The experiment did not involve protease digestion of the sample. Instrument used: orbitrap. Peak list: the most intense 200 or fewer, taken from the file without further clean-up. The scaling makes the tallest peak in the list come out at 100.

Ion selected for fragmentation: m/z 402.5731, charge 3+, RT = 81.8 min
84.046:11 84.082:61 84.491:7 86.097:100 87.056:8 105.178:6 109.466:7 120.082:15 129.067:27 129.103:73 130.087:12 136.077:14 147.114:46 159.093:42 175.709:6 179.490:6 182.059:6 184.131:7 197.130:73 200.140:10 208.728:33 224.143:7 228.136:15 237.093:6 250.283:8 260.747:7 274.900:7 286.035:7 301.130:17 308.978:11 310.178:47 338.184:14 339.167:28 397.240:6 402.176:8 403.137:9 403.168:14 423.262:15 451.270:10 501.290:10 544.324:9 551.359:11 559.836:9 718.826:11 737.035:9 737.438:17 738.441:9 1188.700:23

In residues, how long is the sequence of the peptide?
Length: 9 residues.

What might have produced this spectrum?
QINLWKIYK [very high]

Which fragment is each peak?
{"147.114": "y1", "310.178": "y2", "423.262": "y3", "551.359": "y4", "737.438": "y5", "129.103": "y1-H2O", "130.087": "y1-NH3", "224.143": "b2-H2O", "338.184": "b3-H2O", "339.167": "b3-NH3", "451.270": "b4-H2O", "200.140": "int. IN-CO", "228.136": "int. IN", "84.046": "imm Q-NH3", "84.082": "imm K-NH3", "86.097": "imm L/I", "87.056": "imm N", "136.077": "imm Y", "159.093": "imm W", "738.441": "y5 isotope"}

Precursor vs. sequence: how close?
Calculated m/z: 402.5729; error: +0.5 ppm.

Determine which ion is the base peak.
The signal at m/z 86.097 is annotated imm L/I: the immonium ion of leucine or isoleucine.